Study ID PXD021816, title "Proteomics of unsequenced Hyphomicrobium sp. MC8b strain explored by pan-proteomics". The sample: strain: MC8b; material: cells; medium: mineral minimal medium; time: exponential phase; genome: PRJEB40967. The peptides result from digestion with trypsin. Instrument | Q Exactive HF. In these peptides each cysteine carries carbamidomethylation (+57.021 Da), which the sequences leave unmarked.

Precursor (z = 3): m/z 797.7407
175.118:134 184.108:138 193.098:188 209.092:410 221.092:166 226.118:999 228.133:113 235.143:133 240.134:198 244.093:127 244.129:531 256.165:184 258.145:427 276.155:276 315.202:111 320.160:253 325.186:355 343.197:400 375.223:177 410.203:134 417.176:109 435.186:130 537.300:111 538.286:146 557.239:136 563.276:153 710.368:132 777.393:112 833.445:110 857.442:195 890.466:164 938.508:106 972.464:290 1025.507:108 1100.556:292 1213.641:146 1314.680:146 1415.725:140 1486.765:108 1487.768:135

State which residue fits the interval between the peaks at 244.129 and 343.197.
Between the peaks lies a gap of 99.068, matching valine (V), for which the residue mass is 99.068.

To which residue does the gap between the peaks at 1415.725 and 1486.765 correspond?
Subtraction gives 71.040, which matches the residue mass of alanine (A) (71.037).

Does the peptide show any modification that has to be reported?
No reportable modification.

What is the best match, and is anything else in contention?
DKVGYVDQATTLKDFTAYVEK (prob. 0.99)

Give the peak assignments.
226.118 → b2-H2O
244.129 → b2
258.145 → y2-H2O
343.197 → b3
325.186 → b3-H2O
1100.556 → y9
972.464 → y8
276.155 → y2
320.160 → int. VGY
857.442 → y7
193.098 → int. GY-CO
375.223 → y3
221.092 → int. GY
563.276 → b5
1213.641 → y10
538.286 → y4
1314.680 → y11
1415.725 → y12
1487.768 → y13 13C
710.368 → y6
435.186 → int. GYVD
244.093 → int. DQ
315.202 → a3
1486.765 → y13

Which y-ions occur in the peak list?
y2, y3, y4, y6, y7, y8, y9, y10, y11, y12 and y13.

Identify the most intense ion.
The peak at m/z 226.118 is b2-H2O: the first 2 residues (DK), charge 1+ after loss of water.

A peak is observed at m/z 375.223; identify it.
What appears at m/z 375.223 is y3, namely the last 3 residues (VEK), charge 1+.

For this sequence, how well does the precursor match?
The error is -0.1 ppm relative to the theoretical m/z of 797.7408.